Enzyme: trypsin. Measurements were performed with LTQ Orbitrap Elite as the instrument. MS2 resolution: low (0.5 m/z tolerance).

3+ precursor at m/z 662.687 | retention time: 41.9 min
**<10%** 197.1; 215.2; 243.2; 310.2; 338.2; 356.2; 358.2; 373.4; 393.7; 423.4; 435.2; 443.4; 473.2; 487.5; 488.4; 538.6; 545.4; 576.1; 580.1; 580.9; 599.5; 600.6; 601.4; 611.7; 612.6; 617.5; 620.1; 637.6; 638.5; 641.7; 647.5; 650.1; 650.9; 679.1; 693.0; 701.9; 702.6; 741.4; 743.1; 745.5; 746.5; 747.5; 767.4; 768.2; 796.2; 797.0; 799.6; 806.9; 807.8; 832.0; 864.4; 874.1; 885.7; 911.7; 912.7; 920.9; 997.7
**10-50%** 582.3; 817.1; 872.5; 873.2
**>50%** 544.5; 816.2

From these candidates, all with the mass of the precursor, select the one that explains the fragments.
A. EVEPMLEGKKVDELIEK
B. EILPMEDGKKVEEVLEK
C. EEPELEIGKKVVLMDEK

Answer B: EILPMEDGKKVEEVLEK.

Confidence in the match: confident, 99%
Fragment matches:
215.2	a2
243.2	b2
338.2	b3-H2O
423.4	y7++
544.5	y14+++
580.1	y10++
582.3	y15+++
617.5	y5
637.6	y11++
701.9	y12++
746.5	y6
747.5	y6 isotope
767.4	y13++
816.2	y14++
872.5	y15++